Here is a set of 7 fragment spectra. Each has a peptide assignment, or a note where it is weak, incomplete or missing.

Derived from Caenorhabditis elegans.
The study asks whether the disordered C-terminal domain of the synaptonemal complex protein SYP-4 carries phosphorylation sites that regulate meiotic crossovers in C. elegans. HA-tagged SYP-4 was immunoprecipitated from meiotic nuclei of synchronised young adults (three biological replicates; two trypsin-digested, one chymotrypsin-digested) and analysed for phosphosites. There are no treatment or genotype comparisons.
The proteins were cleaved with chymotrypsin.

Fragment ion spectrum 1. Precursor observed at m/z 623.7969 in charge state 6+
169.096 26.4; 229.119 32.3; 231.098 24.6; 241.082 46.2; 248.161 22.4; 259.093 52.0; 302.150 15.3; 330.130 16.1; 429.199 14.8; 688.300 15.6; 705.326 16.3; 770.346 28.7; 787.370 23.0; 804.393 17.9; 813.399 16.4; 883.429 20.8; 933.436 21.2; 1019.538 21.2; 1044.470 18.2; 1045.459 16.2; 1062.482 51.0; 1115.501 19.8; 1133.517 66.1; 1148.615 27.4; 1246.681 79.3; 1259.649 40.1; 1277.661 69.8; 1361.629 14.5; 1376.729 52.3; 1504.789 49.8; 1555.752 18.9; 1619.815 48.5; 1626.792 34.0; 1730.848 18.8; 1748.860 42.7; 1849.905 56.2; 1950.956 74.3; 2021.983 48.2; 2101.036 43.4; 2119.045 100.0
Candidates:
1) QSKTEMVEEAVEEEPATTEDGAVEEEKEEKKTK [high]
Precursor error: +0.5 ppm
Share of listed intensity explained: 83%
Backbone bonds with an ion: 17 of 32
Fragment annotation:
169.10  internal PA
229.12  internal VE
231.10  internal TE
241.08  internal EE-H2O
248.16  y2
259.09  internal EE
330.13  internal EEA
429.20  internal VEEA
688.30  b6-NH3
705.33  b6
787.37  b7-NH3
804.39  b7
933.44  b8
1044.47  b9-H2O
1045.46  b9-NH3
1062.48  b9
1115.50  b10-H2O
1133.52  b10
1148.62  y9
1259.65  y10-H2O
1277.66  y10
1361.63  b12
1376.73  y11
1504.79  y13
1619.82  y14
1730.85  y15-H2O
1748.86  y15
1849.91  y16
1950.96  y17
2021.98  y18
2101.04  y19-H2O
2119.05  y19

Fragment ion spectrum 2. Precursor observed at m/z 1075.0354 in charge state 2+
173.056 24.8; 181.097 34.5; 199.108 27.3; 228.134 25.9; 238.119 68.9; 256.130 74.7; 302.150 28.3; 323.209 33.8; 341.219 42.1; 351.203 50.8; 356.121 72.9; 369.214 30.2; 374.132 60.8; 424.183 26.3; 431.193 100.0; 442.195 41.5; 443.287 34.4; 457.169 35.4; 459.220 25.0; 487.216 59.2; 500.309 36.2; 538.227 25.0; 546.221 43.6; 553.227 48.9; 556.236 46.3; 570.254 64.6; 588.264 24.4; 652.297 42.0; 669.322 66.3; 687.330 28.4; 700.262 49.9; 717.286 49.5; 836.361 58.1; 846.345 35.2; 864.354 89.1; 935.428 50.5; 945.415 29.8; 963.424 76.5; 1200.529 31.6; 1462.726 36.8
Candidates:
1) DGSNITVPGFENGNFVGPTIL isolated at M+1 [low]
2) DGSNITVPGFEN(+0.98)GNFVGPTIL [very low]
3) DGSNITVPGFENGN(+0.98)FVGPTIL [very low]
The 1 Da shift has two readings: isotope or deamidation.
Fragment annotation (best match):
173.06  b2
238.12  internal GPT-H2O
256.13  internal GPT
302.15  internal PGF
356.12  b4-H2O
369.21  internal GPTI
374.13  b4
431.19  internal PGFE
443.29  y4
459.22  a5
487.22  b5
500.31  y5
570.25  b6-H2O
588.26  b6
669.32  b7-H2O
687.33  b7

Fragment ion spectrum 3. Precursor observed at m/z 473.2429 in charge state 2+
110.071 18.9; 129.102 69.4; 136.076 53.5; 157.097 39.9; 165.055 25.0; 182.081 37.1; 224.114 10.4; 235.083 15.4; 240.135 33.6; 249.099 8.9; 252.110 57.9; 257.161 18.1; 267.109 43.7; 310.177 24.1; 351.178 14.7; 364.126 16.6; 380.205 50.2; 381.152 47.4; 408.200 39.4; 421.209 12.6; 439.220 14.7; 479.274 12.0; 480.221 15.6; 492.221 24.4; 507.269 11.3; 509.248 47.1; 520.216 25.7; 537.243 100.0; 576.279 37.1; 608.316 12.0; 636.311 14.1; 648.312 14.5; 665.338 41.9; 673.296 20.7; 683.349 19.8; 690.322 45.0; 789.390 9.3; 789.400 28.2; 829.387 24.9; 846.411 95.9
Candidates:
1) VGVNHEKY [high]
Precursor error: -0.4 ppm
Share of listed intensity explained: 67%
Backbone bonds with an ion: 7 of 7
Fragment annotation:
110.07  imm. H
129.10  a2
136.08  imm. Y
157.10  b2
182.08  y1
224.11  internal NH-CO
249.10  internal HE-H2O
252.11  internal NH
267.11  internal HE
310.18  y2
351.18  internal VNH
381.15  internal NHE
408.20  internal GVNH
421.21  y3-H2O
439.22  y3
479.27  a5
480.22  internal VNHE
507.27  b5
509.25  internal NHEK
576.28  y4
608.32  a6
636.31  b6
673.30  y5-NH3
690.32  y5
789.39  y6
829.39  y7-NH3
846.41  y7

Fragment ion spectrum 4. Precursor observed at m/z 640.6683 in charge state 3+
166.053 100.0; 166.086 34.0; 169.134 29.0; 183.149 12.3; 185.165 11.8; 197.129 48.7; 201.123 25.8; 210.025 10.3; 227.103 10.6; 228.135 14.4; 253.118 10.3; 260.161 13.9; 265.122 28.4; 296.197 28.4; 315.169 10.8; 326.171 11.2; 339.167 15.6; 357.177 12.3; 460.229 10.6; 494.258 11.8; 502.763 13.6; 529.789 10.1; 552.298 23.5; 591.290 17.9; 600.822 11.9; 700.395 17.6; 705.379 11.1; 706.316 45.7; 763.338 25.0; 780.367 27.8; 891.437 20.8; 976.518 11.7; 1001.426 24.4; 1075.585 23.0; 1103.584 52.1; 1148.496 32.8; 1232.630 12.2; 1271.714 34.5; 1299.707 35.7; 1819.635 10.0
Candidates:
1) SRFAEDGKIVPVVEQVM(+15.99) [high]
Precursor error: +0.4 ppm
Share of listed intensity explained: 67%
Backbone bonds with an ion: 10 of 16
Fragment annotation:
166.05  y1
169.13  internal VP-CO
197.13  internal VP
201.12  y2-CH4SO
228.14  internal QV
265.12  y2
296.20  internal VPV
339.17  internal VEQ-H2O
357.18  internal VEQ
502.76  b9²⁺
552.30  b10²⁺
591.29  b5
600.82  b11²⁺
706.32  b6
763.34  b7
891.44  b8
1075.59  a10
1103.58  b10
1271.71  a12
1299.71  b12

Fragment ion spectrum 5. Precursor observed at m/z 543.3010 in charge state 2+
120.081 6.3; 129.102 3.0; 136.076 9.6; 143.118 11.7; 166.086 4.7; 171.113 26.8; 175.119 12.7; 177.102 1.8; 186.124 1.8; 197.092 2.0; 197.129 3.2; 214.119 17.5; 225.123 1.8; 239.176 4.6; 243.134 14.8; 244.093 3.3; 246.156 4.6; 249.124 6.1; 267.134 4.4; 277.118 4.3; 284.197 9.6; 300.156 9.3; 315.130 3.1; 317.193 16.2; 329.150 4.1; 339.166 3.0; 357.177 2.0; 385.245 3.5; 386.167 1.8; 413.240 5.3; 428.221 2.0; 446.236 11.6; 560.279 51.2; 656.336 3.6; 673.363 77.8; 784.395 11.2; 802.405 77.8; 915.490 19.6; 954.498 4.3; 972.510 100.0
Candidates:
1) IGLELNEAAR [high]
Precursor error: -0.2 ppm
Share of listed intensity explained: 87%
Backbone bonds with an ion: 9 of 9
Fragment annotation:
143.12  a2
171.11  b2
175.12  y1
225.12  internal LE-H2O
243.13  internal LE
244.09  internal NE
246.16  y2
284.20  b3
300.16  internal GLE
315.13  internal NEA
317.19  y3
339.17  internal ELN-H2O
357.18  internal ELN
385.25  a4
386.17  internal NEAA
413.24  b4
428.22  y4-H2O
446.24  y4
560.28  y5
656.34  y6-NH3
673.36  y6
784.40  y7-H2O
802.41  y7
915.49  y8
954.50  y9-H2O
972.51  y9

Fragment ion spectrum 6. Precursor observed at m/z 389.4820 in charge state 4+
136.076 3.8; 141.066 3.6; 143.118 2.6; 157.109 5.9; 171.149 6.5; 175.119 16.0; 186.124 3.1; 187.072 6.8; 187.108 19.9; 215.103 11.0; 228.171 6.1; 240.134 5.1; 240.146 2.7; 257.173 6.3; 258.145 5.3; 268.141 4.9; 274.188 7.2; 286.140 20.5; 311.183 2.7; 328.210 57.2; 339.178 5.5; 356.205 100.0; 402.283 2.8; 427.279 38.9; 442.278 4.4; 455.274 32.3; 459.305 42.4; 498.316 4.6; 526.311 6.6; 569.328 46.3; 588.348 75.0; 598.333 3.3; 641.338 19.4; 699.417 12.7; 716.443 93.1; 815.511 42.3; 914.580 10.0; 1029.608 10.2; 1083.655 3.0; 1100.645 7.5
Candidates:
1) RQAVADVVKEGKVR [high]
Precursor error: -0.8 ppm
Share of listed intensity explained: 90%
Backbone bonds with an ion: 11 of 13
Fragment annotation:
157.11  y1-H2O
175.12  y1
186.12  internal GK
187.07  internal AD
187.11  internal DV-CO
215.10  internal DV
228.17  internal VK
240.13  internal KE-H2O
257.17  a2
258.15  internal KE
268.14  b2-NH3
274.19  y2
286.14  internal VAD
328.21  a3
339.18  b3-NH3
356.21  b3
402.28  y3
427.28  a4
442.28  y4-NH3
455.27  b4
459.31  y4
498.32  a5
526.31  b5
588.35  y5
641.34  b6
699.42  y6-NH3
716.44  y6
815.51  y7
914.58  y8
1029.61  y9
1100.65  y10

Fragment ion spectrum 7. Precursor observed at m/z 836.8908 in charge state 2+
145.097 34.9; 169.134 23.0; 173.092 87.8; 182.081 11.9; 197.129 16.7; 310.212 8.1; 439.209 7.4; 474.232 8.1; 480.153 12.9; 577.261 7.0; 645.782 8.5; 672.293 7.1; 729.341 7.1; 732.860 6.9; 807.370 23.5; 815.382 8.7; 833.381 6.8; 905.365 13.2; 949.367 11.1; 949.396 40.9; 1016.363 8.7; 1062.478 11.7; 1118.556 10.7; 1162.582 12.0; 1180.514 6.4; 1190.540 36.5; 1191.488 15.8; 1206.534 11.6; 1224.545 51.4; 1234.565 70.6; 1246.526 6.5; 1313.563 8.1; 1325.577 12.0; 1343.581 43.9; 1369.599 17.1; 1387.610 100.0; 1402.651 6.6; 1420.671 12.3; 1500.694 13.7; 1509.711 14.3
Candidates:
1) TALPVIETQAGDVSAY and a calcium ion in place of two protons (+37.947 Da), position not fixed by the fragments [low]
Fragment annotation:
145.10  a2
169.13  internal PV-CO
173.09  b2
182.08  y1
197.13  internal PV
310.21  internal LPV
949.37  y9
1191.49  y11
1234.57  b12
1369.60  y13-H2O
1387.61  y13
1402.65  b14-H2O
1420.67  b14
1500.69  y14